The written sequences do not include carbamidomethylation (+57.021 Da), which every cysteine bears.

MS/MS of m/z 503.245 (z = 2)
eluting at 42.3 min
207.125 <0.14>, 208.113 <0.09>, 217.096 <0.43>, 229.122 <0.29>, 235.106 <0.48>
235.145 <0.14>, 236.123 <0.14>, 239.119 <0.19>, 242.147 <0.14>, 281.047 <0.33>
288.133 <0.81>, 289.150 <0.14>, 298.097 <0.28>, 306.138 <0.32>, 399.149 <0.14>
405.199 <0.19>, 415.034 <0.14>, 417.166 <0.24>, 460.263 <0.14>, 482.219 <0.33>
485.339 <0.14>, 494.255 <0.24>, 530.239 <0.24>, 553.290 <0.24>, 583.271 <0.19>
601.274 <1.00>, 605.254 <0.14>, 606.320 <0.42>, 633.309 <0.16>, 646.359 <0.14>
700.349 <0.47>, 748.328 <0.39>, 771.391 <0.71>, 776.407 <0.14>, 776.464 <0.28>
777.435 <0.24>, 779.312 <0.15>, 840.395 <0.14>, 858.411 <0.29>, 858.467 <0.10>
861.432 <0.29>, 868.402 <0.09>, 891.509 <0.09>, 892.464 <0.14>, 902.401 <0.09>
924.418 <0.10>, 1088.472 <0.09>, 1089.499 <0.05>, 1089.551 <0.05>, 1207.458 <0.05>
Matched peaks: b2-18 (217.096), b2 (235.106), y2-18 (239.119), int. AVA (242.147), b3-18 (288.133), int. CH (298.097), y3-18 (399.149), int. ALCH (482.219), y4 (530.239), y5-18 (583.271), y5 (601.274), y6 (700.349), y7 (771.391), y8-18 (840.395), y8 (858.411), b8-18 (868.402)
Ranking:
* FSAVALCHT (0.99)
Modified residues: only the fixed ones
Molecular formula: C44H68N12O13S
Calculated mass: 1004.4750 Da
Explained intensity: 50%
Backbone bonds with an ion: 5 of 8
Source protein: Ubiquitin carboxyl-terminal hydrolase (A0A8K9V5S1)
Precursor neutral mass: 1004.475 Da
Order not fixed by the main ion series: L6-T9

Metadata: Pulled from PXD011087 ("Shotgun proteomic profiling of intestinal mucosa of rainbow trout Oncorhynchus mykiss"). Origin (species): Oncorhynchus mykiss. The sample: material: posterior intestinal mucosa; treatment: mock exposure (sterile tryptic soya broth); time: 3 days post exposure; extract: FASP tryptic digest. The proteins were cleaved with trypsin. The experiment used TripleTOF 5600 as its mass spectrometer.